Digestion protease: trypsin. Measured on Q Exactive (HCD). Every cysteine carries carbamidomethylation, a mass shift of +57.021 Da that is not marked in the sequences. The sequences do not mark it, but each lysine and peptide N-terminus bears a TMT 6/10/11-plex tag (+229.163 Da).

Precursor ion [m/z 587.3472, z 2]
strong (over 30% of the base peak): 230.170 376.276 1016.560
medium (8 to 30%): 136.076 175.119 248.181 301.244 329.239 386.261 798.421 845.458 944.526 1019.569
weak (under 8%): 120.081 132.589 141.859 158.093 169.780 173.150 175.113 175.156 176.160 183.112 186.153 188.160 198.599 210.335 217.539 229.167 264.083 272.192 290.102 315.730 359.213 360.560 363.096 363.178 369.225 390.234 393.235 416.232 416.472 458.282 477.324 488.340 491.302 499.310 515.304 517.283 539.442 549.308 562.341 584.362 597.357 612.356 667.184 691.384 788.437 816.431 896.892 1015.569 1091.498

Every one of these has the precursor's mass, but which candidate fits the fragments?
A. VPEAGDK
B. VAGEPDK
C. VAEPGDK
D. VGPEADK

VGPEADK, option D.

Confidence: almost certain
Peaks accounted for: 376.276 (y1+) | 491.302 (y2+) | 562.341 (y3+) | 691.384 (y4+) | 788.437 (y5+) | 845.458 (y6+) | 329.239 (b1+) | 386.261 (b2+) | 612.356 (b4+) | 798.421 (b6+) | 301.244 (a1+) | 584.362 (a4+) | 230.170 (cleaved tag)